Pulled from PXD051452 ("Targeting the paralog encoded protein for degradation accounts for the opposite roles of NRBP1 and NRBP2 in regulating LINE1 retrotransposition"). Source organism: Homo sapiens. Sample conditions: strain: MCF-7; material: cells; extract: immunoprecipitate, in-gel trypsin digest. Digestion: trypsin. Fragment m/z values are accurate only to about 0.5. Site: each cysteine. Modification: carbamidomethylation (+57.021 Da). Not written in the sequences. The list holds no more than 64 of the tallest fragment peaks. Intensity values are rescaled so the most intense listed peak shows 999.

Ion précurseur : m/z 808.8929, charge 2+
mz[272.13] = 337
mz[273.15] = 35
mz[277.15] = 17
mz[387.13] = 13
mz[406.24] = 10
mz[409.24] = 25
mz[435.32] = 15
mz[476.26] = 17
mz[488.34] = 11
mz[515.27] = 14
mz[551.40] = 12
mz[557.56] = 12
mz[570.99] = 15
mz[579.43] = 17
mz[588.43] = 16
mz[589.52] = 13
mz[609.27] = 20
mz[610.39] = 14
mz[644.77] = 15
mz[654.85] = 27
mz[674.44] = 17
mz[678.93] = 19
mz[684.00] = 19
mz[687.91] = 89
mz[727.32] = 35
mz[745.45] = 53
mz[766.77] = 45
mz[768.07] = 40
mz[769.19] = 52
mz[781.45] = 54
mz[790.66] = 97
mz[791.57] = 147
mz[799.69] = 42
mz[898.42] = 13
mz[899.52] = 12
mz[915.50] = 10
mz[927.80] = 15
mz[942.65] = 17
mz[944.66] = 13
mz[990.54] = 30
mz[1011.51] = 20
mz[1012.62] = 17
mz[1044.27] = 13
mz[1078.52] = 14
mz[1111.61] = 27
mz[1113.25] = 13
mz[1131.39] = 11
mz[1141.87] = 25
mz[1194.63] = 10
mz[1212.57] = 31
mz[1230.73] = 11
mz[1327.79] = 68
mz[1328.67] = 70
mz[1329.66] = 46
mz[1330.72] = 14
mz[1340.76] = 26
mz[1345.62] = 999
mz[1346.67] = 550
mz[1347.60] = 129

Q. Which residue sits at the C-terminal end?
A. That is arginine (R).

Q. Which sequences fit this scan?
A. [Delta:H(2)C(2)]-HLQTGENHTSVDPR
Est. probability: 90%

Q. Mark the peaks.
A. 1345.62: b12; 1346.67: b12 isotope; 272.13: y2; 1328.67: b12-NH3; 1327.79: b12-H2O; 1329.66: b12-NH3 isotope; 727.32: y13++; 1111.61: y10; 1340.76: y12

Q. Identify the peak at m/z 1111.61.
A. Peak m/z 1111.61 -> y10: the last 10 residues (GENHTSVDPR), charge 1+.

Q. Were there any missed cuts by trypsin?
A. No, none.

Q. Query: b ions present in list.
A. b12.

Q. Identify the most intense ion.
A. At m/z 1345.62: b12, corresponding to the first 12 residues (HLQTGENHTSVD), charge 1+.